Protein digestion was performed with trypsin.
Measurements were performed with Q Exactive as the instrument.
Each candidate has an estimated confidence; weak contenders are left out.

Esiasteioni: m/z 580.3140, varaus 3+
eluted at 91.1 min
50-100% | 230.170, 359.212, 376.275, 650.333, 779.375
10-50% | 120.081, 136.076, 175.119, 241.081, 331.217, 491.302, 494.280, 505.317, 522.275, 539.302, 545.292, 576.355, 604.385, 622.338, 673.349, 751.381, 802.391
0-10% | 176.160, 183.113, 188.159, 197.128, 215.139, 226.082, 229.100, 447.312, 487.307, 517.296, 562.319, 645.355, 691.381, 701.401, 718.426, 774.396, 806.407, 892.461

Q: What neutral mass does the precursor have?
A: The neutral mass is 1737.920 Da, from (m/z − 1.00728) × 3.

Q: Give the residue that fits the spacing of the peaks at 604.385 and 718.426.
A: The gap amounts to 114.041; the matching residue is asparagine (N) at residue mass 114.043.

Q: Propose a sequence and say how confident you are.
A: [TMT6plex]-EYQEIENLDK[TMT6plex], probability 99%

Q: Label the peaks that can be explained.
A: y1 376.275; y2 491.302; y3 604.385; y4 718.426; b1 359.212; b2 522.275; b3 650.333; b4 779.375; b5 892.461; y4-NH3 701.401; a1 331.217; a2 494.280; a3 622.338; a4 751.381; imm. Y 136.076; tag ion 230.170

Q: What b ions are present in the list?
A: b1, b2, b3, b4 and b5.

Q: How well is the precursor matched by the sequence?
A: Calculated m/z: 580.3136; error: +0.6 ppm.

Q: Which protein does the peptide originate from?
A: ASNSD1 upstream open reading frame protein (ASDURF, L0R819), residues 82 to 91.

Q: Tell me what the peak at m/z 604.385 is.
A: m/z 604.385 is assigned as y3, that is, the last 3 residues (LDK), charge 1+.